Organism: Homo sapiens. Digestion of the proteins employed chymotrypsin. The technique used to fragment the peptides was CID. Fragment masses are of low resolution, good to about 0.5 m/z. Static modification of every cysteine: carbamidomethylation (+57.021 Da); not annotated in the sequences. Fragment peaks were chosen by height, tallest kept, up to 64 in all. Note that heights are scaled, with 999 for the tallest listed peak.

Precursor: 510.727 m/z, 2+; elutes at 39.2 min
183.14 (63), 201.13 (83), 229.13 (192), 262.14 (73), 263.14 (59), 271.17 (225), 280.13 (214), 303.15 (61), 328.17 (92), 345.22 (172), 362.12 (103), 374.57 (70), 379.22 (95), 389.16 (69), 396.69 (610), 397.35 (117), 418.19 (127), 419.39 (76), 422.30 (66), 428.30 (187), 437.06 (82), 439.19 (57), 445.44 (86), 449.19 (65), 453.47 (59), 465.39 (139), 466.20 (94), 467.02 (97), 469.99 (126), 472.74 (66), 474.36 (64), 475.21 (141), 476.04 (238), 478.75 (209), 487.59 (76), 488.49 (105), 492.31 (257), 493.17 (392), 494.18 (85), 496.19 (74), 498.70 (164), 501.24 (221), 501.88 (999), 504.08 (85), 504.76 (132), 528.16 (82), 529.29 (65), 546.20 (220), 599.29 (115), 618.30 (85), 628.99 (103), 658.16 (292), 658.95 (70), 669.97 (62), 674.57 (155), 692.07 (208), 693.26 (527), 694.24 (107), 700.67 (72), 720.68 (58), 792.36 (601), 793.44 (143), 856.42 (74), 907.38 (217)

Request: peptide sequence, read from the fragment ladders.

With m/z 510.727 and charge 2+, the precursor has a neutral mass of 1019.439 Da.

The y-ion series, read from the C-terminus, with a start of 19.018 (water plus a proton):
y2 303.15: +284.13 = possibly F + H, or H + M(+15.99), or K/Q + R (order not shown)
y3 418.19: +115.04 = D
y4 546.20: +128.01 = K/Q
y5 693.26: +147.06 = a mass that would fit F, or M(+15.99)
y6 792.36: +99.10 = V
y7 907.38: +115.02 = D
Subtract the last y ion from the whole peptide (MH+): 113.07 = L/I

Starting from a proton (1.007), the b series reads from the N-terminus:
b2 229.13: +228.12 = possibly D + L/I, or E + V, or M + P, or N + N (order not shown)
b3 328.17: +99.04 = V
b4 475.21: +147.04 = a mass that would fit F, or M(+15.99)

These singly charged ions give only part of the sequence: LDV<gap 147.04>(K/Q)D<gap 284.13>. I and L are not distinguished.

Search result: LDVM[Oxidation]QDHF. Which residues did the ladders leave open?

M[Oxidation] accounts for the 147.04 gap (calc. 147.035).
HF accounts for the 284.13 gap (calc. 284.127).
Whole peptide: calculated 1019.438 Da, measured 1019.439.

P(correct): 99%
Peak labels:
303.15,y2
418.19,y3
546.20,y4
693.26,y5
792.36,y6
396.69,y6²⁺
907.38,y7
229.13,b2
328.17,b3
475.21,b4
201.13,a2
501.88,precursor-H2O²⁺
694.24,y5 iso1
793.44,y6 iso1